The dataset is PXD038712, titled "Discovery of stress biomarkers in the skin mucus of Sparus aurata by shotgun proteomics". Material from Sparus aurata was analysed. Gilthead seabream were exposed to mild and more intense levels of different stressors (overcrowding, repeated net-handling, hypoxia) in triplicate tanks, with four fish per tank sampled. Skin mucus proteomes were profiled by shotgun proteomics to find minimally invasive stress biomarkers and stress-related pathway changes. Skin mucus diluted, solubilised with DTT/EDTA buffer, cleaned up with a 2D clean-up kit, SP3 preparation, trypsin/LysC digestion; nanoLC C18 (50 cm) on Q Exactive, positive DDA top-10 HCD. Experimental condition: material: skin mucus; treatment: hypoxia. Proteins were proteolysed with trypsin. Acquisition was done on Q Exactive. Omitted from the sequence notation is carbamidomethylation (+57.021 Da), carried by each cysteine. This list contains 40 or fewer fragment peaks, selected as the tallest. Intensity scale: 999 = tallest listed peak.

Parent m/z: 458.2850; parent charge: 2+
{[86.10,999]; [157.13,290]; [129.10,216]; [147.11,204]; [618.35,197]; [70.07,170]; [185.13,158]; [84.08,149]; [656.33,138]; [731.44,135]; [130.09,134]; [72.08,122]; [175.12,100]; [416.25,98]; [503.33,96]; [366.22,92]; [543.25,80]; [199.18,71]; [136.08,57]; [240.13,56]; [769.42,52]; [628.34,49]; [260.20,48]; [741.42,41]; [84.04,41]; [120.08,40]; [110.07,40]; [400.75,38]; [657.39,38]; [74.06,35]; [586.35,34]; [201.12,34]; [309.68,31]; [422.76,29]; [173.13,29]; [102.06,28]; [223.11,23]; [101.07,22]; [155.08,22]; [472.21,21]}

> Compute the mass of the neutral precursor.
That works out to 914.555 Da: (m/z − 1.00728) × 2.

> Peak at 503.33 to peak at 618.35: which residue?
The separation is 115.02, consistent with aspartate (D) at residue mass 115.03.

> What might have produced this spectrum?
ALIDTVKR (prob. 0.90) / ALIDSLKR (prob. 0.05)

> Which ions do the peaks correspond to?
72.08 [immonium V], 74.06 [immonium T], 84.08 [immonium K-NH3], 86.10 [immonium L/I], 157.13 [a2], 173.13 [internal TV-CO], 175.12 [y1], 185.13 [b2], 201.12 [internal TV], 309.68 [y5^2+], 366.22 [y6^2+], 422.76 [y7^2+], 503.33 [y4], 618.35 [y5], 731.44 [y6]
Further peaks fit a co-eluting peptide: DRAEALLK/2 at m/z 458.27, with 147.11 [y1], 260.20 [y2], 472.21 [b4], 543.25 [b5], 656.33 [b6], 769.42 [b7]